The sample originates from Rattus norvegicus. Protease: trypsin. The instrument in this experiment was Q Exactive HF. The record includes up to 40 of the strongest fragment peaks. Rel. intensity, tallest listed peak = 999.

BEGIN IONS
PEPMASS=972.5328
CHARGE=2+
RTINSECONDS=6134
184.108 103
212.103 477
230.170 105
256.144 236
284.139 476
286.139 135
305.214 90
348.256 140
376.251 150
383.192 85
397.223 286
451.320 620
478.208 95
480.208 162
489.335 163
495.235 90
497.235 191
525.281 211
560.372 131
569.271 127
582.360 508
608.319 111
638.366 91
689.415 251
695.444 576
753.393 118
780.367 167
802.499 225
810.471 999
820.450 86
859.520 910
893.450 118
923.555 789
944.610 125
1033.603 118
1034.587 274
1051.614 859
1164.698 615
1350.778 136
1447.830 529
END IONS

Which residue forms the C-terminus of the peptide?
K, lysine.

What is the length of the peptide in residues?
A total of 14 residues.

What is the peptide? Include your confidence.
IGDPNPWLQIDLMK[TMTpro]
Match confidence: confident, 99%
Alternatives: none

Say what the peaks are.
y1 at 451.32; y2 at 582.36; y3 at 695.44; y4 at 810.47; y5 at 923.56; y6 at 1051.61; y7 at 1164.70; y8 at 1350.78; y9 at 1447.83; b3 at 286.14; b4 at 383.19; b5 at 497.24; b7 at 780.37; b8 at 893.45; y6-H2O at 1033.60; y6-NH3 at 1034.59; b5-NH3 at 480.21; internal PN-CO at 184.11; internal PN at 212.10; internal PW-CO at 256.14; internal PW at 284.14; internal PWL at 397.22; internal PNPW at 495.24; internal PWLQ at 525.28; internal PNPWL at 608.32; internal PWLQI at 638.37; internal PWLQID at 753.39; tag ion at 305.21

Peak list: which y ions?
y1, y2, y3, y4, y5, y6, y7, y8 and y9.

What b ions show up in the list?
b3, b4, b5, b7 and b8.